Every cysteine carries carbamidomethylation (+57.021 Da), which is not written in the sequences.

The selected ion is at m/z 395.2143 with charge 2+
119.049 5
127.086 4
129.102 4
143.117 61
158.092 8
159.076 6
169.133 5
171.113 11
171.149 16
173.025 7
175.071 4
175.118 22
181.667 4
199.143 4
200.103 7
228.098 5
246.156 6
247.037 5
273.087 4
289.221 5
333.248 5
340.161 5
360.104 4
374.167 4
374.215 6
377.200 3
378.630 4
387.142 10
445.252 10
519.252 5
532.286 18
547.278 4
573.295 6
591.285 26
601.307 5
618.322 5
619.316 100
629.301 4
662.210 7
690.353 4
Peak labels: a2 (143.117), y1-NH3 (158.092), int(SA) (159.076), b2 (171.113), int(SS) (175.071), y1 (175.118), int(AQ) (200.103), y2 (246.156), int(SSAQ) (374.167), y3 (374.215), y4 (445.252), y5 (532.286), y6-H2O (601.307), y6 (619.316)
Match: AVSSAQAR (prob. 99%)
Calculated monoisotopic mass: 788.4141 Da
Error: -0.0 ppm
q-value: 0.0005
Protein match: DNA gyrase subunit B (gyrB, P9WG45)
Protein's organism: Mycobacterium tuberculosis
Order taken from the database: A1-V2

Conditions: The origin of the sample is Mycobacterium tuberculosis H37Rv. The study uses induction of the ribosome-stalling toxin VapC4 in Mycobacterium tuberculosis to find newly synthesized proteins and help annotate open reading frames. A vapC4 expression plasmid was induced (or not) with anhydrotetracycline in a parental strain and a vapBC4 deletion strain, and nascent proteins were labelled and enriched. Proteins were cut into peptides with trypsin. Data acquired on Orbitrap Eclipse.